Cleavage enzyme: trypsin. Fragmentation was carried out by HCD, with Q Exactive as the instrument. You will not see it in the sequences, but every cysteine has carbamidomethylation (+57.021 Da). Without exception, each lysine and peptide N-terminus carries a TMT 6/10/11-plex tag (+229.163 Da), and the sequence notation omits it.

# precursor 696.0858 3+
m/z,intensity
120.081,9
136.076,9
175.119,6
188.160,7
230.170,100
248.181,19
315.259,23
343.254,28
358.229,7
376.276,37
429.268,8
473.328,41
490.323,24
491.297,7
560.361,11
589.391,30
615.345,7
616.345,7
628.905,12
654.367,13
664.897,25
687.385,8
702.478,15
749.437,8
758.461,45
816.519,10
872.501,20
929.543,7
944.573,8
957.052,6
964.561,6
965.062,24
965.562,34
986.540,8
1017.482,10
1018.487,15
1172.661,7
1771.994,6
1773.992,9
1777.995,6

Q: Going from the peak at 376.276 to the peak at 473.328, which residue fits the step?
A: The gap equals 97.052 and corresponds to proline (P), which has a residue mass of 97.053.

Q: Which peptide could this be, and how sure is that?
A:
  IFVLNQLRDPTSPK: very high

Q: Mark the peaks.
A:
230.170: intact tag
758.461: y5
473.328: y2
376.276: y1
589.391: b3
343.254: b1
664.897: b9(2+)
490.323: b2
315.259: a1
872.501: y13(2+)
702.478: b4
560.361: y3
816.519: b5
120.081: imm. F
944.573: b6
749.437: y11(2+)

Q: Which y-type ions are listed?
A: y1, y2, y3, y5, y11 and y13.

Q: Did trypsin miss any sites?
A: The missed-cleavage count is 1, with no cut after R8.

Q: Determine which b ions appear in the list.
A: b1, b2, b3, b4, b5, b6 and b9.